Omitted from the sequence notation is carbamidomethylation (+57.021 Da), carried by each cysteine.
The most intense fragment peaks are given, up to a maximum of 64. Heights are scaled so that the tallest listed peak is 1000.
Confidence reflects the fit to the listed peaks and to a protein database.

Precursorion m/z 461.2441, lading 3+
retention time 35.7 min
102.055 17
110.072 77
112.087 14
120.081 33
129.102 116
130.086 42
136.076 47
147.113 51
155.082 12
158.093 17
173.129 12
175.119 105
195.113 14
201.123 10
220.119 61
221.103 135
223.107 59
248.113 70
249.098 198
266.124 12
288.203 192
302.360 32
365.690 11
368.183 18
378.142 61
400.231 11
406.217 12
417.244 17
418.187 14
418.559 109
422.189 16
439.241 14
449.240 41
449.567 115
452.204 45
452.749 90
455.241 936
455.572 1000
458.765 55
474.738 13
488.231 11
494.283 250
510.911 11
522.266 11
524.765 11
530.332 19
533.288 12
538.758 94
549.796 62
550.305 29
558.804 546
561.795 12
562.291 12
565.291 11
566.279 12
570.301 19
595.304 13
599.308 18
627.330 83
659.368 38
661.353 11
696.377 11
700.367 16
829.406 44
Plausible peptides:
#1 QHEATRELELR: 99%
Modified residues: none | Elemental formula: C57H96N20O20 | Precursor mass error: -0.4 ppm | Source protein: Serine/threonine-protein kinase TAO2 (TAOK2, Q9UL54) | Position in protein: 683-693 | Residues the ladder does not order: T5-R6
Peak annotations: E immonium = 102.055, H immonium = 110.072, R-NH3 immonium = 112.087, y1-NH3 = 158.093, y1 = 175.119, b2-H2O = 248.113, b2-NH3 = 249.098, b2 = 266.124, y2 = 288.203, b3-NH3 = 378.142, y3 = 417.244, b7-NH3(2+) = 418.187, y10(3+) = 418.559, prec-H2O(3+) = 455.241, prec-NH3(3+) = 455.572, y7(2+) = 458.765, b8-NH3(2+) = 474.738, y8(2+) = 494.283, y4 = 530.332, b9-H2O(2+) = 538.758, y9-H2O(2+) = 549.796, y9(2+) = 558.804, b10-H2O(2+) = 595.304, y10(2+) = 627.330, y5 = 659.368

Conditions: organism=Homo sapiens. Sample conditions: material: cultured breast cancer cells. Proteolytic enzyme: trypsin. Precursor fragmentation: HCD.